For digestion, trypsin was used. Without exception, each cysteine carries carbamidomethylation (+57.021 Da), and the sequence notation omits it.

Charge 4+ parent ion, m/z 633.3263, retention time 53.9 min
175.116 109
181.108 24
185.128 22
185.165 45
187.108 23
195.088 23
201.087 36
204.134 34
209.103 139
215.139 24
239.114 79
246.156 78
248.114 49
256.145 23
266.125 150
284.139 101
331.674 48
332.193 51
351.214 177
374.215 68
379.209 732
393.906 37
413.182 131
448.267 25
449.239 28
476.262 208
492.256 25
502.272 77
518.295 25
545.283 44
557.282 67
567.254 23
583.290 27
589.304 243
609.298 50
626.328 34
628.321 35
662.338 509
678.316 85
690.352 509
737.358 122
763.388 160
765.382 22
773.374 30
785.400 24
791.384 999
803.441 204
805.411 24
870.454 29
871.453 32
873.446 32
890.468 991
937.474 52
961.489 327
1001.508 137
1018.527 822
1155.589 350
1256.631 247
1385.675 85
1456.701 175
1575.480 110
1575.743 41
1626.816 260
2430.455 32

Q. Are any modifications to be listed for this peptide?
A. Nope.

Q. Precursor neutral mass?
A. Taking the proton mass 1.00728 off the m/z and then multiplying by 4 gives 2529.276 Da.

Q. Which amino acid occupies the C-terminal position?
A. Arginine, written R.

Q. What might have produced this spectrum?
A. HAGLPWELGIAETHQSLTSQQAR (0.99)

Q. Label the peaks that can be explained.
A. y1 at 175.116, a2 at 181.108, internal IA at 185.128, internal AE at 201.087, b2 at 209.103, internal LT at 215.139, internal TH at 239.114, y2 at 246.156, b3-H2O at 248.114, internal PW-CO at 256.145, b3 at 266.125, internal PW at 284.139, b6++ at 331.674, a4 at 351.214, y3 at 374.215, b4 at 379.209, internal PWE at 413.182, a5 at 448.267, b5 at 476.262, y4 at 502.272, internal PWELG at 583.290, y5 at 589.304, b6 at 662.338, y6 at 690.352, a7 at 763.388, b7-H2O at 773.374, y14++ at 785.400, b7 at 791.384, y7 at 803.441, y16++ at 870.454, y8-NH3 at 873.446, y8 at 890.468, b9 at 961.489, y9-NH3 at 1001.508, y9 at 1018.527, y10 at 1155.589, y11 at 1256.631, y12 at 1385.675, y13 at 1456.701, y15 at 1626.816

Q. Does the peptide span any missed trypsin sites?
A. There are none.

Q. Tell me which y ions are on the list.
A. y1, y2, y3, y4, y5, y6, y7, y8, y9, y10, y11, y12, y13, y14, y15 and y16.

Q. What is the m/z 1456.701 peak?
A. m/z 1456.701 is due to y13, that is, the last 13 residues (AETHQSLTSQQAR), charge 1+.

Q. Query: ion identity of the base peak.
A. The signal at m/z 791.384 is annotated b7: the first 7 residues (HAGLPWE), charge 1+.